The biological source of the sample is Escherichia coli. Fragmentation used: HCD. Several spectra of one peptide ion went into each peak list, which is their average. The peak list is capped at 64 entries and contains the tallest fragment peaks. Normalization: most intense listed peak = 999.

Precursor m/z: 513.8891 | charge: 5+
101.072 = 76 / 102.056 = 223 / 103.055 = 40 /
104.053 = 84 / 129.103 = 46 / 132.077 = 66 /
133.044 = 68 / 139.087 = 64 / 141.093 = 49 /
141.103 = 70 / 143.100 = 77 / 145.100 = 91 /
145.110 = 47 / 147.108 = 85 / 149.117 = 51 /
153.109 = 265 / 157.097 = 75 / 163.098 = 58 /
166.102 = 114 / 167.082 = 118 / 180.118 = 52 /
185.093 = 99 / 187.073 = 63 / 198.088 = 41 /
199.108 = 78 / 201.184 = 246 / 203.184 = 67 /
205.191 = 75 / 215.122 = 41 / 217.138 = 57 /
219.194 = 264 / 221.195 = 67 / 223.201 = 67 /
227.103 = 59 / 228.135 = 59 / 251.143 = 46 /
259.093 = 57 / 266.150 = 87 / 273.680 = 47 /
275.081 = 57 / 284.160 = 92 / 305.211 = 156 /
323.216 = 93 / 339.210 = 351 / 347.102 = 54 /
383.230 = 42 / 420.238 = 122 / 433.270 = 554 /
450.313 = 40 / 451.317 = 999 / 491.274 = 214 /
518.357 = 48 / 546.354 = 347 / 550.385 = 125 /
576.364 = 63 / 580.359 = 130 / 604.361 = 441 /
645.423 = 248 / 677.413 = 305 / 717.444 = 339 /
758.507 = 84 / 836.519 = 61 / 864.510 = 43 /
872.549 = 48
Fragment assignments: 451.317 = y(1), 550.385 = y(2), 836.519 = y(5), 433.270 = b(1), 546.354 = b(2), 645.423 = b(3), 758.507 = b(4), 872.549 = b(5), 518.357 = a(2), 266.150 = internal-PSV-H2O, 284.160 = internal-PSV, 347.102 = internal-C[+57.0215]GE, 383.230 = internal-PSVV, 101.072 = Q immonium, 102.056 = E immonium, 133.044 = C(cam) immonium, 305.211 = tag ion
Likeliest peptide: [+304.2054]-QIVLNC[+57.0215]GEEPSVVANTVK[+304.2054]
Confidence: 0.99
PTMs: an iTRAQ 8-plex tag on the N-terminus, carbamidomethylation on C6 and an iTRAQ 8-plex tag on K18
Chemical formula: C97[13C]14H189N29[15N]2O35S
Theoretical neutral mass: 2564.4093 Da
Intensity explained: 39%
Bonds covered: 8 of 17
Organism: Escherichia coli
Residues whose order the peaks leave open: C6-V13, A14-T16